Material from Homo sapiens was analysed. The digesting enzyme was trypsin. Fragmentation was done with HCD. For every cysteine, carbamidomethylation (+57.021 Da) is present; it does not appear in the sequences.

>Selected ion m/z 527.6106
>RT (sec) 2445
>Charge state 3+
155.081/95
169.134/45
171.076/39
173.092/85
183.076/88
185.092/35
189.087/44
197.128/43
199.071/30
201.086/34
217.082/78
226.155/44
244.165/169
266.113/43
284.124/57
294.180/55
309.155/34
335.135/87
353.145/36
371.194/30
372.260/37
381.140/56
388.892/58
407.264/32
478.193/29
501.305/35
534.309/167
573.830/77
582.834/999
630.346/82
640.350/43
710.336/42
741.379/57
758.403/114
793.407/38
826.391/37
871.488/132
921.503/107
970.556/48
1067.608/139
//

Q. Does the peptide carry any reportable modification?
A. Yes, the peptide carries deamidation on N4.

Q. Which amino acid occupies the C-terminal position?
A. That is lysine (K).

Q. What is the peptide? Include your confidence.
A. EATN[Deamidated]PPVIQEEKPK (prob. 99%)

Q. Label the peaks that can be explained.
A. y10++ = 582.834, y2+ = 244.165, y9++ = 534.309, y9+ = 1067.608, y7+ = 871.488, y6+ = 758.403, b2-H2O+ = 183.076, a2+ = 173.092, y5+ = 630.346, int(TN[Deamidated]) = 217.082, y10-H2O++ = 573.830, b3-H2O+ = 284.124, y6-NH3+ = 741.379, int(PPV) = 294.180, y8+ = 970.556, int(PV-CO) = 169.134, int(TN[Deamidated]-CO) = 189.087, y2-H2O+ = 226.155, int(PV) = 197.128, y11++ = 640.350, b7+ = 710.336, y3+ = 372.260, y4+ = 501.305, b2+ = 201.086, int(PPVI) = 407.264, y6-NH3++ = 371.194, int(TN[Deamidated]-H2O) = 199.071

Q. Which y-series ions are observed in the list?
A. y2, y3, y4, y5, y6, y7, y8, y9, y10 and y11.

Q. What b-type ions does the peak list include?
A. b2 and b7.